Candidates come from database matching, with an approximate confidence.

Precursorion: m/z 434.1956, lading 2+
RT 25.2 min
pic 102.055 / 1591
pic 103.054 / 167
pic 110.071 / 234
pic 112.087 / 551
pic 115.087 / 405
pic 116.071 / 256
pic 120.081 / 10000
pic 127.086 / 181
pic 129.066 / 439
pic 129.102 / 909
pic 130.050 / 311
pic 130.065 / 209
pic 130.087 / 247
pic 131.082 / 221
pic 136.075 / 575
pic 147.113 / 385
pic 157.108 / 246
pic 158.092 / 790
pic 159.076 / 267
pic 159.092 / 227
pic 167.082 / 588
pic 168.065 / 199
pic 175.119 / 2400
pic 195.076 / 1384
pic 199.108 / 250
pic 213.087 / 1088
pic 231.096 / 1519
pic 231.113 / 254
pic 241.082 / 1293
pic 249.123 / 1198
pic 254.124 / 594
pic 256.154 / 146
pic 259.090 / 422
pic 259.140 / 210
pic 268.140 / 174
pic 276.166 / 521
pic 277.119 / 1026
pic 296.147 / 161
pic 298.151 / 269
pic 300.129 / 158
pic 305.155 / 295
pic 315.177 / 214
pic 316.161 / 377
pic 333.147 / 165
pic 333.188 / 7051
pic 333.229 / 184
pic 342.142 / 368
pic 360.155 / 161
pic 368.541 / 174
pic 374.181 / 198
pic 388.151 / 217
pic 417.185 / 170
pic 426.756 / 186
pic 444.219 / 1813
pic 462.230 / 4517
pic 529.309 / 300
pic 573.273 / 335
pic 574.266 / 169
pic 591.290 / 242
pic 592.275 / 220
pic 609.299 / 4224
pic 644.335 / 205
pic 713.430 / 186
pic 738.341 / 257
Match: EEFEGTR
Est. probability: 0.99
Molecular formula: C36H54N10O15
Mass error: -0.4 ppm
Bonds covered: 6 of 6
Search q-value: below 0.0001
Protein match: Nesprin-2 (SYNE2, Q8WXH0)
Protein's organism: Homo sapiens
Residues the ladder does not order: none
What each peak is:
m/z 120.081: imm. F
m/z 333.188: y3
m/z 462.230: y4
m/z 609.299: y5
m/z 175.119: y1
m/z 444.219: y4-H2O
m/z 102.055: a1
m/z 231.096: a2
m/z 241.082: b2-H2O
m/z 249.123: internal EF-CO
m/z 277.119: internal EF
m/z 158.092: y1-NH3
m/z 112.087: imm. R-NH3
m/z 276.166: y2
m/z 259.090: b2
m/z 316.161: y3-NH3
m/z 305.155: y5++
m/z 159.076: internal GT
m/z 738.341: y6
m/z 157.108: y1-H2O
m/z 591.290: y5-H2O
m/z 131.082: internal GT-CO
m/z 592.275: y5-NH3
m/z 388.151: b3-H2O
m/z 315.177: y3-H2O
m/z 259.140: y2-NH3
m/z 296.147: y5-H2O++

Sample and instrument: Sample: Homo sapiens. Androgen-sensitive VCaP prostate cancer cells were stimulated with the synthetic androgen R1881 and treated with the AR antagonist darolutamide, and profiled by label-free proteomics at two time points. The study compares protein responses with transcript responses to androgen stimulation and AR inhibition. The digest was prepared with trypsin. For these measurements the instrument was Q Exactive Plus and fragmentation was done by HCD.